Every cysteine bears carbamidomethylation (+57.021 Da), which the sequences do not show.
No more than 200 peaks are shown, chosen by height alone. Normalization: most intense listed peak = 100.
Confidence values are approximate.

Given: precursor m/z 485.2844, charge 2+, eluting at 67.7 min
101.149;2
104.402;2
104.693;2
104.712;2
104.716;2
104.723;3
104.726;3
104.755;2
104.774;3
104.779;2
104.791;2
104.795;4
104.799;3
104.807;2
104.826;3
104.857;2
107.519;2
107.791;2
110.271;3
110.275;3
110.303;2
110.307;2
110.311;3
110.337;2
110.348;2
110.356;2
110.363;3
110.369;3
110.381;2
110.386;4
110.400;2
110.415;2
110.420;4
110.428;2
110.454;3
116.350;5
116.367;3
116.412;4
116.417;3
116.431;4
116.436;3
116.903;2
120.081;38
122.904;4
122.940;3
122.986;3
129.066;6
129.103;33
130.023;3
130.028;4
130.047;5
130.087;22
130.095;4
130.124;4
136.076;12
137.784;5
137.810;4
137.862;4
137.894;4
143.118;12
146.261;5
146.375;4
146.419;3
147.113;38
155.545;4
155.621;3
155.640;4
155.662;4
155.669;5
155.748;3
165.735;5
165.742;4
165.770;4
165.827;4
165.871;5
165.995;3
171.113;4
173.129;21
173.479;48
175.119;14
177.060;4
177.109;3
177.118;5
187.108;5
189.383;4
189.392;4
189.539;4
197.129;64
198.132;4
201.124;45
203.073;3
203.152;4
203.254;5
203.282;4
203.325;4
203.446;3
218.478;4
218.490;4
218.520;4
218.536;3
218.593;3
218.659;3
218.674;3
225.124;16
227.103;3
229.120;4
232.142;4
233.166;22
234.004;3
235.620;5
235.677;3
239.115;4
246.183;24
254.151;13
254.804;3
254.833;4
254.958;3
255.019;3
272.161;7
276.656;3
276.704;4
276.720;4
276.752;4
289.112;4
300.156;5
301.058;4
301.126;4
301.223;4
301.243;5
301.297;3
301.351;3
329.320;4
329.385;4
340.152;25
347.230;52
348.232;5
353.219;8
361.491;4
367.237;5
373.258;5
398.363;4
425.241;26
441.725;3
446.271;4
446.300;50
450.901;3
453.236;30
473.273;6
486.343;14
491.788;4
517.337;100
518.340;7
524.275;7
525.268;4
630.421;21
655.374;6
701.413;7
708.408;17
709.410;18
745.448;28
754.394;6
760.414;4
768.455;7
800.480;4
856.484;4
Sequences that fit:
* (pyro)-QIDLAVTVK [firm]
Mods: cyclisation to pyroglutamate on the N-terminus | Formula: C44H76N10O14 | Theoretical neutral mass: 968.5542 Da | Precursor error: -0.0 ppm | Explained intensity: 50% | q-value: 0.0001 | Protein's organism: Nitratidesulfovibrio vulgaris | Order taken from the database: Q1-I2
Ions assigned:
| m/z | ion |
|---|---|
| 517.337 | y5 |
| 197.129 | a2 |
| 347.230 | y3 |
| 446.300 | y4 |
| 201.124 | internal VT |
| 147.113 | y1 |
| 129.103 | y1-H2O |
| 453.236 | b4 |
| 745.448 | y7 |
| 425.241 | a4 |
| 340.152 | b3 |
| 246.183 | y2 |
| 130.087 | y1-NH3 |
| 173.129 | internal VT-CO |
| 630.421 | y6 |
| 225.124 | b2 |
| 254.151 | internal AVT-H2O |
| 143.118 | internal AV-CO |
| 518.340 | y5 M+1 |
| 272.161 | internal AVT |
| 524.275 | b5 |
| 300.156 | internal DLA |
| 348.232 | y3 M+1 |
| 198.132 | a2 M+1 |
| 171.113 | internal AV |
| 229.120 | internal ID |

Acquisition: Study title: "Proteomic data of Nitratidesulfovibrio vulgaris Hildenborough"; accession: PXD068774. The sample was prepared from Nitratidesulfovibrio vulgaris str. Hildenborough. Sample conditions: strain: Hildenborough DSM 644; material: whole cell pellet; treatment: no sulfamethoxazole; dose: 0 µM; medium: hydrogen, acetate, sulfate; time: day 31, late stationary phase; extract: tryptic digest of crude extract. Proteolysis: trypsin. The instrument was Orbitrap Fusion, and the fragmentation method was HCD.